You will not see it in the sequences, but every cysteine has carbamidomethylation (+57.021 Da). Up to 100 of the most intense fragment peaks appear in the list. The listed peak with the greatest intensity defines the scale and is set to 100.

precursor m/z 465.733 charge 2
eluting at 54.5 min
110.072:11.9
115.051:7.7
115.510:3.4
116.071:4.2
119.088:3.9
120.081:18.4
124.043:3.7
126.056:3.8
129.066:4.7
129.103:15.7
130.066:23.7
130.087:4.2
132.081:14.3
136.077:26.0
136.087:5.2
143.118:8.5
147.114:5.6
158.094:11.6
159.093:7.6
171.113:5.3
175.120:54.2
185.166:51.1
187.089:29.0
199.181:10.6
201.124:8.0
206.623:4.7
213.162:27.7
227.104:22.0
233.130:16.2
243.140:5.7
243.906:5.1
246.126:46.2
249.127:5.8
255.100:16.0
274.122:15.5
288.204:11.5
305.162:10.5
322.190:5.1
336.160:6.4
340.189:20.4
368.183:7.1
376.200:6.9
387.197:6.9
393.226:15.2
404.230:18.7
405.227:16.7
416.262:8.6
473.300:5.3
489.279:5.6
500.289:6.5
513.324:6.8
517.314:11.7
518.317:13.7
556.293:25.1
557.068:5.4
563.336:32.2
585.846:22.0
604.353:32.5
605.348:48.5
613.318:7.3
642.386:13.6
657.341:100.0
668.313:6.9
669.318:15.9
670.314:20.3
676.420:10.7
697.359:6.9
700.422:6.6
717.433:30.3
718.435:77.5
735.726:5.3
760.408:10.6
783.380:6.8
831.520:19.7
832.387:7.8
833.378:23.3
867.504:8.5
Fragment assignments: 175.120: y1 +R, 322.190: y2 +F, 393.226: y3 +A, 556.293: y4 +Y, 657.341: y5 +T, 274.122: b2 +SW, 158.094: y1-17, 305.162: y2-17, 376.200: y3-17, 246.126: a2, 336.160: internal TYA, 120.081: immonium F, 136.077: immonium Y, 159.093: immonium W
Likeliest peptide: SWTYAFR
Assignment confidence: secure
Modifications: none | Formula: C45H59N11O11 | Monoisotopic mass: 929.4396 Da | Bonds covered: 5 of 6 | Residues whose order the peaks leave open: S1-W2

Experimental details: Digestion was done with trypsin. MS/MS on Orbitrap Fusion Lumos, fragmentation by HCD.